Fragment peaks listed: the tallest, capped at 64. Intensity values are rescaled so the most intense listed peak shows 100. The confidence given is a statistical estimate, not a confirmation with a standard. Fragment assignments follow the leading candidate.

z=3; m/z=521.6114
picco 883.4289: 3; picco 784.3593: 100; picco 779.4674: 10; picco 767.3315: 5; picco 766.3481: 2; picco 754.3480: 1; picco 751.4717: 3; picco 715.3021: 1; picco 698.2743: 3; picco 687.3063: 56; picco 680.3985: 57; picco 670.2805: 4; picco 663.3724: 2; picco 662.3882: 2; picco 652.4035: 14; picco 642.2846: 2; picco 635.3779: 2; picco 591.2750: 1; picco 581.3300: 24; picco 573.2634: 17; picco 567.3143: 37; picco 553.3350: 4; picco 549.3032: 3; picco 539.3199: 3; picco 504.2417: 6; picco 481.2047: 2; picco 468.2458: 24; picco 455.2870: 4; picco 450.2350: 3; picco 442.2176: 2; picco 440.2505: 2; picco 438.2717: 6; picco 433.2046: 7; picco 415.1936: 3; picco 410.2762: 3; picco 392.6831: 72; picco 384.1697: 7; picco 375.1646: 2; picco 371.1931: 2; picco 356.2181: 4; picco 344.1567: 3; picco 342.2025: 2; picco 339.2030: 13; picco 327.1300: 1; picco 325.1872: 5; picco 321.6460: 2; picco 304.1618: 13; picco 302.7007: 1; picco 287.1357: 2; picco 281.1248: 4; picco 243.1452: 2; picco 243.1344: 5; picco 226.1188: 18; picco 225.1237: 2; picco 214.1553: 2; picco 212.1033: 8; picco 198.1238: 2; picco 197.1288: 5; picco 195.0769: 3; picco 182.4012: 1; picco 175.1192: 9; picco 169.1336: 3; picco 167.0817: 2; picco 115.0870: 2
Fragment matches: y1 +R at 175.12, y2 +E at 304.16, y3 +E at 433.20, y4 +A at 504.24, y5 +S(-h2o) at 573.26, y5^2 at 287.14, y6 +N at 687.31, y6^2 at 344.16, y7 +P at 784.36, y7^2 at 392.68, y8 +V at 883.43, y8^2 at 442.22, b2 +VP at 197.13, b3 +Q at 325.19, b4 +L at 438.27, b5 +E at 567.31, b6 +I at 680.40, b7 +V at 779.47, y3-18 at 415.19, y6-17 at 670.28, y7-18 at 766.35, y7-17 at 767.33, y7-17^2 at 384.17, b5-18 at 549.30, b6-18 at 662.39, b6-17 at 663.37, a2 at 169.13, a4 at 410.28, a5 at 539.32, a6 at 652.40, a7 at 751.47, PQ-28 internal at 198.12, PN internal at 212.10, LE-18 internal at 225.12, PQ internal at 226.12, LE internal at 243.13, PNS(-h2o) internal at 281.12, PQL internal at 339.20, EIV internal at 342.20, LEI internal at 356.22, QLE internal at 371.19, LEIV internal at 455.29, PQLE internal at 468.25, PNS(-h2o)AE internal at 481.20, PQLEI internal at 581.33
ID: VPQLEIVPNS(-h2o)AEER (confidence 85%); alternatively something unlisted (confidence 15%)
PTMs: dehydration on S10
Calculated monoisotopic mass: 1561.8100 Da
Explained intensity: 94%
Source protein: Alpha-S1-casein (CSN1S1, P02662)
Organism: Bos taurus
Precursor neutral mass: 1561.812 Da
Stretches of unproven order: V1-P2

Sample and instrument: The sample derives from Homo sapiens. Sample conditions: material: brain tissue, hippocampal formation; clinical group: Alzheimer's disease (Braak stage III-IV); extract: Fe(III)-IMAC phosphopeptide enrichment. Digestion of the proteins employed trypsin. Mass spectrometer Q Exactive HF, fragmentation HCD.